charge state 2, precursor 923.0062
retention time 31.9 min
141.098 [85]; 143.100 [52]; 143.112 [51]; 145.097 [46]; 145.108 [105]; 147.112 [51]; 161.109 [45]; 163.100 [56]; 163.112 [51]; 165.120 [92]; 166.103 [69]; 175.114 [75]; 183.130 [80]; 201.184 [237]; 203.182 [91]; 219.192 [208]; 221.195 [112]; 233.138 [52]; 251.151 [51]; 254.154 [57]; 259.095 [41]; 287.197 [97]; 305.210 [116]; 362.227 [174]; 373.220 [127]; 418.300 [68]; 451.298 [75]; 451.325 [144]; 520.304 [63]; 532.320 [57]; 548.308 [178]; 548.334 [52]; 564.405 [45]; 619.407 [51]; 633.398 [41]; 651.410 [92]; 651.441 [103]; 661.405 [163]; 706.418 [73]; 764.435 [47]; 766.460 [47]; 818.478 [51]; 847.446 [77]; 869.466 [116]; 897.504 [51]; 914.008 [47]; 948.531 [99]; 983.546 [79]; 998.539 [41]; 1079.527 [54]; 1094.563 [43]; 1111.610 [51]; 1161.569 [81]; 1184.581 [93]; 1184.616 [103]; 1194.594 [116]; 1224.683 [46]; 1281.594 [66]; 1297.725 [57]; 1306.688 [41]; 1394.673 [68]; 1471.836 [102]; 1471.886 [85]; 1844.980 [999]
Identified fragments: 305.210 [cleaved tag], 362.227 [b1], 451.325 [y1], 548.308 [b2], 564.405 [y2], 633.398 [a3], 651.441 [y3], 661.405 [b3], 766.460 [y4], 847.446 [b5], 897.504 [y5], 914.008 [p-H2O²⁺], 998.539 [y6], 1184.616 [y8], 1194.594 [b8], 1281.594 [b9], 1394.673 [b10]
Candidates, best first:
1. (+304.21)-GWIGETMDSIK(+304.21) - 99%
Elemental formula: C68[13C]14H133N19[15N]2O24S
Calculated mass: 1843.9963 Da
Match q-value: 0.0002
Neutral mass: 1843.998 Da

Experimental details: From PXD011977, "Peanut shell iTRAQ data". The biological source of the sample is Arachis hypogaea. Sample details: run type: fraction series; material: shell; extract: high-pH reversed-phase peptide fraction; itraq channels: mixed treatment conditions. Protease for the digest: trypsin. Instrument: TripleTOF 5600.